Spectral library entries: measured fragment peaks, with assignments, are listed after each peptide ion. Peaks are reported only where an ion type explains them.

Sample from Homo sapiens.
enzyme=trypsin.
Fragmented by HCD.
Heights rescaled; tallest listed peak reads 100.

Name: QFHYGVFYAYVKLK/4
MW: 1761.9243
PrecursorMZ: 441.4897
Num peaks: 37
110.072 10 H immonium
120.081 59 F immonium
129.103 31 y1-H2O
130.086 3 y1-NH3
136.076 100 Y immonium
147.113 3 y1
207.113 14 int(YA-CO)
228.171 4 int(VK)
235.108 9 int(YA)
242.185 2 y2-H2O
260.197 11 y2
283.145 22 int(FY-CO)
311.139 9 int(FY)
325.716 5 y5^2+
334.175 2 int(AYV)
357.669 4 b6-H2O^2+
370.284 4 y3-H2O
382.177 3 int(FYA)
388.291 14 y3
395.186 4 b3-H2O
396.167 22 b3-NH3
398.171 2 int(YAY)
413.192 2 b3
431.208 8 b7-H2O^2+
487.361 19 y4
504.319 8 int(YVKL)
559.231 13 b4-NH3
615.270 3 b5-H2O
616.251 38 b5-NH3
650.424 25 y5
714.335 4 b6-H2O
715.324 24 b6-NH3
721.466 28 y6
862.394 10 b7-NH3
879.417 4 b7
884.526 4 y7
1025.452 3 b8-NH3
Est. probability: 99%

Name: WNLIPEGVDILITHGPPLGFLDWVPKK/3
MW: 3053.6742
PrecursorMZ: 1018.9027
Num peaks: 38
129.103 6 y1-H2O
159.092 20 W immonium
226.155 14 int(PK)
227.103 2 int(PE)
228.134 3 int(NL)
284.102 22 b2-NH3
301.130 90 b2
341.219 5 int(NLI)
354.251 2 y3-H2O
372.261 40 y3
383.193 4 int(PEGV)
386.219 5 a3
396.204 2 b3-H2O
397.187 9 b3-NH3
414.214 100 b3
471.330 3 y4
498.221 8 int(PEGVD)
499.302 12 a4
510.272 5 b4-NH3
527.298 12 b4
611.302 5 int(PEGVDI)
657.409 12 y5
772.434 2 y6
837.471 6 y15-H2O^2+
1016.085 3 y18^2+
1016.594 5 y18^2+ M+1
1151.652 5 y21^2+
1216.167 2 y22^2+
1255.703 5 y23-H2O^2+
1264.712 84 y23^2+
1321.255 7 y24^2+
1377.786 3 y25^2+
1378.288 9 y25^2+ M+1
1396.799 9 y12
1453.826 11 y13
1454.824 11 y13 M+1
1590.880 5 y14
1691.938 6 y15
Est. probability: 99%

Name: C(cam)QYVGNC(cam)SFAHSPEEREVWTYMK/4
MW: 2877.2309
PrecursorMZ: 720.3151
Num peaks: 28
102.055 9 E immonium
104.053 13 M immonium
110.071 19 H immonium
120.081 100 F immonium
129.102 56 y1-H2O
130.086 14 y1-NH3
133.043 47 a1
136.075 59 Y immonium
147.112 21 y1
191.117 28 int(FA-CO)
219.113 13 int(FA)
272.068 14 b2-NH3
278.152 11 y2
289.095 61 b2
452.159 31 b3
621.300 17 y9^2+
716.057 16 precursor-NH3^4+
716.307 15 precursor-NH3^4+ M+1
716.563 19 precursor-NH3^4+ M+2
776.677 33 y19^3+
809.699 26 y20^3+
846.392 22 y13^2+
864.052 20 y21^3+
864.387 36 y21^3+ M+1
881.910 17 y14^2+
955.439 11 y15^2+
955.945 20 y15^2+ M+1
1164.511 20 y19^2+
Est. probability: 99%

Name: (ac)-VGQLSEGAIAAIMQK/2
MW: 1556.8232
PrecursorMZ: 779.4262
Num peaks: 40
101.071 11 Q immonium
102.055 3 E immonium
114.092 22 a1
129.066 12 int(GA)
129.102 9 y1-H2O
130.086 5 y1-NH3
142.086 41 b1
147.113 10 y1
185.128 7 int(AI)
186.087 100 int(GQ)
199.108 12 b2
201.123 5 int(LS)
242.148 4 int(QL)
256.166 5 int(AIA)
257.161 7 y2-H2O
258.145 11 y2-NH3
260.106 10 int(MQ)
275.171 11 y2
299.171 11 a3
309.155 3 b3-H2O
327.166 76 b3
386.204 3 int(GQLS)
406.212 36 y3
440.251 42 b4
509.273 3 b5-H2O
519.297 21 y4
527.279 9 b5
590.334 20 y5
638.311 3 b6-H2O
661.369 27 y6
713.352 12 b7
770.408 3 precursor-H2O^2+
774.457 14 y7
784.385 8 b8
845.485 3 y8
897.475 3 b9
902.513 30 y9
1031.553 16 y10
1118.587 43 y11
1231.673 18 y12
Est. probability: 90%